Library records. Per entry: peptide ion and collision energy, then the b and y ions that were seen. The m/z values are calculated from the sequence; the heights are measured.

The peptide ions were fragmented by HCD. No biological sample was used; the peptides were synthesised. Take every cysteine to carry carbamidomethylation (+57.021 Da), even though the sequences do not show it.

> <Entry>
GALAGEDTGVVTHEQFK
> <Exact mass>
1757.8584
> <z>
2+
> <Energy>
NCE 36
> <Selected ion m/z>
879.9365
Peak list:
- 129.066 13 (b2)
- 147.113 10 (y1)
- 242.150 100 (b3)
- 294.181 17 (y2)
- 313.187 9 (b4)
- 370.208 4 (b5)
- 422.240 15 (y3)
- 494.267 4 (y8++)
- 499.251 1 (b6)
- 522.777 3 (y9++)
- 551.282 29 (y4)
- 573.301 4 (y10++)
- 630.815 2 (y11++)
- 688.341 45 (y5)
- 715.326 3 (b8)
- 723.847 2 (y13++)
- 759.365 4 (y14++)
- 789.389 54 (y6)
- 888.457 39 (y7)
- 970.484 1 (b11)
- 987.526 9 (y8)
- 1044.547 24 (y9)
- 1145.595 19 (y10)
- 1260.622 16 (y11)
- 1337.633 2 (b14)
- 1389.664 5 (y12)
- 1446.686 18 (y13)
- 1517.723 8 (y14)
END

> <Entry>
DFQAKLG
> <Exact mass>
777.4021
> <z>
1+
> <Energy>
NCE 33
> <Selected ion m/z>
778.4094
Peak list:
- 189.123 2 (y2)
- 263.103 41 (b2)
- 317.218 40 (y3)
- 388.255 18 (y4)
- 391.161 100 (b3)
- 462.198 51 (b4)
- 516.314 3 (y5)
- 590.293 6 (b5)
- 663.382 4 (y6)
- 703.377 39 (b6)
END

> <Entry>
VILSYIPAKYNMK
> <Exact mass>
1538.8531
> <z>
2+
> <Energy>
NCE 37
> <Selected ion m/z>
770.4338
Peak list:
- 147.113 14 (y1)
- 213.160 62 (b2)
- 278.153 2 (y2)
- 326.244 7 (b3)
- 392.196 16 (y3)
- 413.276 7 (b4)
- 426.226 14 (y7++)
- 555.260 24 (y4)
- 576.339 2 (b5)
- 683.354 16 (y5)
- 754.392 8 (y6)
- 851.444 100 (y7)
- 964.528 11 (y8)
- 1127.592 7 (y9)
- 1214.624 12 (y10)
- 1327.708 7 (y11)
END

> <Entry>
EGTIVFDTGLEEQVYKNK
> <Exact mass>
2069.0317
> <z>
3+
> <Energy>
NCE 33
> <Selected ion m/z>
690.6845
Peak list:
- 131.081 3 (y2++)
- 147.113 29 (y1)
- 187.071 20 (b2)
- 261.156 63 (y2)
- 288.119 46 (b3)
- 389.251 49 (y3)
- 401.203 16 (b4)
- 500.271 6 (b5)
- 519.267 8 (y8++)
- 552.314 72 (y4)
- 575.809 7 (y9++)
- 604.320 24 (y10++)
- 651.382 31 (y5)
- 654.843 67 (y11++)
- 712.357 58 (y12++)
- 779.441 20 (y6)
- 785.891 100 (y13++)
- 835.425 63 (y14++)
- 891.967 7 (y15++)
- 908.484 46 (y7)
- 920.436 6 (b9)
- 1037.526 55 (y8)
- 1150.610 15 (y9)
- 1207.632 31 (y10)
- 1308.679 23 (y11)
- 1423.706 27 (y12)
- 1570.775 8 (y13)
END

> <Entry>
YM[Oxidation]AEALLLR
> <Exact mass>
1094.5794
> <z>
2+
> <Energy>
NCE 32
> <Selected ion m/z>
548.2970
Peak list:
- 175.119 8 (y1)
- 288.203 4 (y2)
- 311.106 18 (b2)
- 382.143 6 (b3)
- 401.287 8 (y3)
- 466.765 3 (y8++)
- 511.186 1 (b4)
- 514.371 9 (y4)
- 585.408 26 (y5)
- 714.451 23 (y6)
- 785.488 100 (y7)
- 932.523 6 (y8)
END

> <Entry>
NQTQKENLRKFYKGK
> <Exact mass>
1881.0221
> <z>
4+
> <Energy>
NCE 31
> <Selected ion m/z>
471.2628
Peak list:
- 147.113 27 (y1)
- 204.134 20 (y2)
- 243.109 18 (b2)
- 248.150 1 (y4++)
- 321.684 5 (y5++)
- 332.229 6 (y3)
- 344.156 1 (b3)
- 347.219 2 (y8+++)
- 385.233 9 (y9+++)
- 414.230 1 (b10+++)
- 428.247 14 (y10+++)
- 463.253 29 (b11+++)
- 463.782 4 (y7++)
- 470.945 15 (y11+++)
- 495.293 6 (y4)
- 513.632 5 (y12+++)
- 520.324 7 (y8++)
- 547.314 100 (y13+++)
- 560.306 7 (b13+++)
- 577.346 21 (y9++)
- 579.313 11 (b14+++)
- 590.000 12 (y14+++)
- 641.867 33 (y10++)
- 642.361 30 (y5)
- 705.914 41 (y11++)
- 769.944 5 (y12++)
- 770.456 5 (y6)
- 820.468 2 (y13++)
END

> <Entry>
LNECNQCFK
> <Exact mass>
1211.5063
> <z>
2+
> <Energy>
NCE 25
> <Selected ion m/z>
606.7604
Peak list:
- 147.113 20 (y1)
- 228.134 55 (b2)
- 294.181 18 (y2)
- 357.177 23 (b3)
- 428.676 3 (y6++)
- 454.212 30 (y3)
- 493.197 12 (y7++)
- 517.208 4 (b4)
- 550.218 42 (y8++)
- 582.270 14 (y4)
- 631.250 3 (b5)
- 696.313 35 (y5)
- 759.309 4 (b6)
- 856.344 56 (y6)
- 985.387 100 (y7)
- 1066.408 3 (b8)
- 1099.430 29 (y8)
END

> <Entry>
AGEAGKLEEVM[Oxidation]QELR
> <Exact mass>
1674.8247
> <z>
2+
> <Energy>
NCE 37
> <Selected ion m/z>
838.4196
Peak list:
- 129.066 32 (b2)
- 175.119 35 (y1)
- 258.108 100 (b3)
- 288.203 47 (y2)
- 329.146 21 (b4)
- 386.167 15 (b5)
- 417.246 10 (y3)
- 514.262 15 (b6)
- 545.304 18 (y4)
- 627.346 32 (b7)
- 645.840 5 (y10++)
- 674.350 8 (y11++)
- 692.340 15 (y5)
- 709.869 3 (y12++)
- 756.389 11 (b8)
- 791.408 13 (y6)
- 802.901 2 (y14++)
- 885.431 8 (b9)
- 920.451 23 (y7)
- 984.500 5 (b10)
- 1049.493 37 (y8)
- 1162.577 40 (y9)
- 1290.672 3 (y10)
- 1347.694 8 (y11)
- 1418.731 3 (y12)
END

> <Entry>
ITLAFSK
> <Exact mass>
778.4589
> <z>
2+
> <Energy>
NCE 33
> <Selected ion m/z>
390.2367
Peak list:
- 147.113 40 (y1)
- 215.139 61 (b2)
- 234.145 100 (y2)
- 381.213 80 (y3)
- 452.250 70 (y4)
- 565.334 53 (y5)
- 666.382 61 (y6)
END

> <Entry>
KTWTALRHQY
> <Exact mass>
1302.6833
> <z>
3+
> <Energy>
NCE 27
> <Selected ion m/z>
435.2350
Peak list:
- 182.081 17 (y1)
- 230.150 4 (b2)
- 310.140 9 (y2)
- 358.696 2 (y5++)
- 394.214 4 (y6++)
- 444.738 15 (y7++)
- 447.199 3 (y3)
- 497.783 42 (b8++)
- 517.277 2 (b4)
- 537.778 44 (y8++)
- 561.812 18 (b9++)
- 588.301 100 (y9++)
- 603.300 12 (y4)
- 716.384 14 (y5)
- 787.421 21 (y6)
- 857.499 3 (b7)
- 888.469 47 (y7)
- 1074.548 1 (y8)
END

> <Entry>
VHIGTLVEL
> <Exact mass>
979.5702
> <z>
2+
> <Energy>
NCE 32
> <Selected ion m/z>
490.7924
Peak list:
- 132.102 88 (y1)
- 237.135 40 (b2)
- 261.145 11 (y2)
- 350.219 29 (b3)
- 407.240 5 (b4)
- 508.288 23 (b5)
- 621.372 100 (b6)
- 720.440 48 (b7)
- 849.483 49 (b8)
END

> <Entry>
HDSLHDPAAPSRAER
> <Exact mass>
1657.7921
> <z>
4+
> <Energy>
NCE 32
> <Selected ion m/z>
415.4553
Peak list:
- 175.119 7 (y1)
- 253.093 14 (b2)
- 295.638 17 (b5++)
- 318.842 7 (y9+++)
- 340.125 8 (b3)
- 353.151 20 (b6++)
- 358.196 7 (y6++)
- 375.199 1 (y3)
- 393.714 9 (y7++)
- 402.871 3 (y11+++)
- 429.233 17 (y8++)
- 437.196 2 (b8++)
- 453.209 24 (b4)
- 477.759 100 (y9++)
- 507.918 1 (y14+++)
- 535.273 5 (y10++)
- 590.268 1 (b5)
- 603.802 1 (y11++)
- 705.295 3 (b6)
- 715.385 2 (y6)
- 786.422 1 (y7)
END